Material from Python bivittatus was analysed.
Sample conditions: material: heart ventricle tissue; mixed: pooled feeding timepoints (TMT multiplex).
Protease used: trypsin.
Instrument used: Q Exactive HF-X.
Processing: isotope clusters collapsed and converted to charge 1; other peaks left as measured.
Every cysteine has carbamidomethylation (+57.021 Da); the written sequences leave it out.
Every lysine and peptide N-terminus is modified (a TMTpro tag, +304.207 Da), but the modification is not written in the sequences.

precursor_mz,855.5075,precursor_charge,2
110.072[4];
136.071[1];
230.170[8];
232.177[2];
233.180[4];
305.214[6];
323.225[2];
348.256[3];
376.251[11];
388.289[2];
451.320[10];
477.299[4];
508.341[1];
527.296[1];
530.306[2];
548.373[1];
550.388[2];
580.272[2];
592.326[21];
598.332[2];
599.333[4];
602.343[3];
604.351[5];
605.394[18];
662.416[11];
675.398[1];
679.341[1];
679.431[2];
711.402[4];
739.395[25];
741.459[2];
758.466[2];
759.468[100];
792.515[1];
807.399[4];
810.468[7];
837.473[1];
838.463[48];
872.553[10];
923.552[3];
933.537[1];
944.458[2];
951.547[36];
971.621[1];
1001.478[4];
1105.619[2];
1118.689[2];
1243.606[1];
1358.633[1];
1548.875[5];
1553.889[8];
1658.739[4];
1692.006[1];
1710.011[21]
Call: ATDFVIPGPGK 99%
PTMs: only the fixed ones
Precursor mass error: -0.3 ppm
Intensity explained: 80%
Bond coverage: 10 of 10
From protein: Isocitrate dehydrogenase [NADP] (IDH1, A0A9F2QTM8)
Organism: Python bivittatus
Order taken from the database: none
Ion assignments:
110.072[4] (?);
136.071[1] (?);
230.170[8] (?);
232.177[2] (?);
233.180[4] (?);
305.214[6] (whole tag);
323.225[2] (?);
348.256[3] (a1);
376.251[11] (b1);
388.289[2] (?);
451.320[10] (y1);
477.299[4] (b2);
508.341[1] (y2);
527.296[1] (?);
530.306[2] (?);
548.373[1] (?);
550.388[2] (?);
580.272[2] (?);
592.326[21] (b3);
598.332[2] (?);
599.333[4] (?);
602.343[3] (?);
604.351[5] (?);
605.394[18] (y3);
662.416[11] (y4);
675.398[1] (?);
679.341[1] (?);
679.431[2] (?);
711.402[4] (a4);
739.395[25] (b4);
741.459[2] (?);
758.466[2] (?);
759.468[100] (y5);
792.515[1] (?);
807.399[4] (?);
810.468[7] (a5);
837.473[1] (?);
838.463[48] (b5);
872.553[10] (y6);
923.552[3] (a6);
933.537[1] (b6-H2O);
944.458[2] (?);
951.547[36] (b6);
971.621[1] (y7);
1001.478[4] (?);
1105.619[2] (b8);
1118.689[2] (y8);
1243.606[1] (?);
1358.633[1] (?);
1548.875[5] (?);
1553.889[8] (?);
1658.739[4] (?);
1692.006[1] (?);
1710.011[21] (precursor)